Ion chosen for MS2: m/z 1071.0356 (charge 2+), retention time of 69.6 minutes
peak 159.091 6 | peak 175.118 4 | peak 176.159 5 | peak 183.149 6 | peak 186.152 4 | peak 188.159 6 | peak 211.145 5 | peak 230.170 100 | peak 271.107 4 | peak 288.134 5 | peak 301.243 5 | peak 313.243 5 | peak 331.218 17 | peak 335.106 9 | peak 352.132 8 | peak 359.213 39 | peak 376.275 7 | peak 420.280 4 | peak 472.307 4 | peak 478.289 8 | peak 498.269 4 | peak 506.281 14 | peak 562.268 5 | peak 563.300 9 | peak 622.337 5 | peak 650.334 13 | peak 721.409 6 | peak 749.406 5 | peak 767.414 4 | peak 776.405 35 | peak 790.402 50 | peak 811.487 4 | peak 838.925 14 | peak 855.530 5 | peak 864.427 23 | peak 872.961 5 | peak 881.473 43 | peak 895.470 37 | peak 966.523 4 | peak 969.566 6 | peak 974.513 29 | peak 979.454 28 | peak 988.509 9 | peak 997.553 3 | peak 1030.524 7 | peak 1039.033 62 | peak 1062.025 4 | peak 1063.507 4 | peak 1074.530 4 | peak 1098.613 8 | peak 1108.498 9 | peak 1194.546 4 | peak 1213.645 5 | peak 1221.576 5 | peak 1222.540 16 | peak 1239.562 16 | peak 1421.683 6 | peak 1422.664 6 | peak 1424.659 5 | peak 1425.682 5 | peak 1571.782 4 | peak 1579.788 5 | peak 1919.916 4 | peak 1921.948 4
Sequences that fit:
* [+229.1629]-EFGSVDDENK[+229.1629]PIW[+15.9949]M - likely, 70%
* [+229.1629]-EFGSVDDENK[+229.1629]PIWM[+15.9949] - long shot, 25%
The doubt is over which residue is modified.
Measured neutral mass: 2140.057 Da
Explained peaks for the leading candidate: whole tag = 230.170; b10(2+) = 790.402; b1 = 359.213; b12(2+) = 895.470; b7 = 979.454; b6 = 864.427; a1 = 331.218; b9 = 1222.540; b11(2+) = 838.925; b2 = 506.281; b4 = 650.334; b8 = 1108.498; b3 = 563.300; y2 = 352.132; a2 = 478.289; a5 = 721.409; imm. W = 159.091; b5 = 749.406; a4 = 622.337; y4 = 562.268; b10 = 1579.788; p-H2O(2+) = 1062.025; a9 = 1194.546

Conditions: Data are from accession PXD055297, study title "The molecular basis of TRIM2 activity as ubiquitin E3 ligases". Species in the dataset: Homo sapiens and Mus musculus. Sample conditions: method: TMT isobaric labelling, high pH reversed-phase fractionation, nanoLC-MS/MS DDA; fraction: fraction 11. Peptides were produced with trypsin as the protease. Fragmentation type: HCD.